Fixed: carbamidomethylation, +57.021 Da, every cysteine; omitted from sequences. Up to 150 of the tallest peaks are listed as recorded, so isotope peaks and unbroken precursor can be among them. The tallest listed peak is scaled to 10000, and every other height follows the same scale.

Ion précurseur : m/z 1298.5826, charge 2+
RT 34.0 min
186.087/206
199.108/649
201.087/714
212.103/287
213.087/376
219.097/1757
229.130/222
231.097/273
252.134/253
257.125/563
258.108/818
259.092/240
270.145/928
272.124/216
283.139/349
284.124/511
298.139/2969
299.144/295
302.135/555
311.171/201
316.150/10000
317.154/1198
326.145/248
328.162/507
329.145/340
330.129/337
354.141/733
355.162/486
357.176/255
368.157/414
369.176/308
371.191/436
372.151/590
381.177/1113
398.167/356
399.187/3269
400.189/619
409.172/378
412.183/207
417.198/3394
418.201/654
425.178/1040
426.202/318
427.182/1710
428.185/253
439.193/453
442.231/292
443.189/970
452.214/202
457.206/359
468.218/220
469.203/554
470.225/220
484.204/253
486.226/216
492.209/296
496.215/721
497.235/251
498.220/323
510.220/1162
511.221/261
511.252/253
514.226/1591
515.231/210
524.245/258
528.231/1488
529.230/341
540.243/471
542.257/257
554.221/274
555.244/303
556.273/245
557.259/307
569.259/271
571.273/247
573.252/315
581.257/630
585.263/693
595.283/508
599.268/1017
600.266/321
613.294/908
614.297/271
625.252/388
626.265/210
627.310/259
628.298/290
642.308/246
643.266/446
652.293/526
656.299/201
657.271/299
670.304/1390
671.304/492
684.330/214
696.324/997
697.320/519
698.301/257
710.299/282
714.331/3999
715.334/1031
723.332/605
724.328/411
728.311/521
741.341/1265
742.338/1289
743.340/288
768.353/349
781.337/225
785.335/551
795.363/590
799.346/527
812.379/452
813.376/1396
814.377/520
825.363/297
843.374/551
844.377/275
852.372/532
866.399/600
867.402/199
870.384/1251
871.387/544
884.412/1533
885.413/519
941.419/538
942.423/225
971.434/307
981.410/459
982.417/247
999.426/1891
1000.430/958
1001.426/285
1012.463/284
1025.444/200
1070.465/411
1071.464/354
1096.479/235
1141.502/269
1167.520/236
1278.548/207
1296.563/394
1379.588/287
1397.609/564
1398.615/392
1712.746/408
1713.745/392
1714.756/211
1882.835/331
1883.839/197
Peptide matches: {"GGAADAAVEAAPAEETAAAEEPAETPAE": "90%"}
Formula: C107H166N28O47
Mass error: +1.8 ppm
Explained intensity: 64%
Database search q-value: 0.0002
Order taken from the database: G1-A3, P12-E20, P22-E24, A27-E28
Ions assigned: 316.15 [y3]; 714.33 [y7]; 417.20 [y4]; 399.19 [y4-H2O]; 298.14 [y3-H2O]; 219.10 [y2]; 427.18 [internal PAEE]; 514.23 [b7]; 884.41 [b11]; 528.23 [y5-H2O]; 813.38 [b10]; 742.34 [b9]; 317.15 [y3 M+1]; 425.18 [b6-H2O]; 715.33 [y7 M+1]; 599.27 [y6-H2O]; 696.32 [y7-H2O]; 443.19 [b6]; 270.15 [internal TPA]; 613.29 [b8]; 258.11 [internal AAD]; 354.14 [b5-H2O]; 496.22 [b7-H2O]; 201.09 [y2-H2O]; 418.20 [y4 M+1]; 199.11 [internal TP]; 400.19 [y4-H2O M+1]; 866.40 [b11-H2O]; 372.15 [b5]; 795.36 [b10-H2O]; 1397.61 [y14-H2O]; 257.13 [b4]; 302.14 [internal ETA]; 843.37 [y8]; 814.38 [b10 M+1]; 885.41 [b11 M+1]; 284.12 [internal ETA-H2O]; 595.28 [b8-H2O]; 371.19 [internal AAVE]; 1712.75 [y17]; 1713.75 [y17 M+1]; 1398.62 [y14-H2O M+1]; 213.09 [internal ET-H2O]; 529.23 [y5-H2O M+1]; 329.15 [internal AADA]; 330.13 [internal AEE]; 1882.84 [b21]; 600.27 [y6-H2O M+1]; 369.18 [internal EAAP]; 825.36 [y8-H2O]; 299.14 [y3-H2O M+1]; 743.34 [b9 M+1]; 844.38 [y8 M+1]; 231.10 [internal ET]; 614.30 [b8 M+1]; 357.18 [internal DAAV]; 428.19 [internal PAEE M+1]; 252.13 [internal TPA-H2O]; 259.09 [internal EE]; 1167.52 [y12-H2O]; 1096.48 [y11-H2O]; 229.13 [a4]; 272.12 [internal EAA]; 1714.76 [y17 M+2]; 515.23 [b7 M+1]; 186.09 [b3]; 311.17 [internal AAPA]; 1025.44 [y10-H2O]; 867.40 [b11-H2O M+1]; 1883.84 [b21 M+1]

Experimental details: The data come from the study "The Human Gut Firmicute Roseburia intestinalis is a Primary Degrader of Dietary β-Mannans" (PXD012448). In terms of species, the sample is from Roseburia intestinalis L1-82. Experimental condition: strain: L1-82; genome: PRJNA30005; medium: YCFA with 0.5% acetylated galactoglucomannan; time: mid-exponential phase. Proteins were subjected to digestion with trypsin. Instrument = Q Exactive; fragmentation = HCD.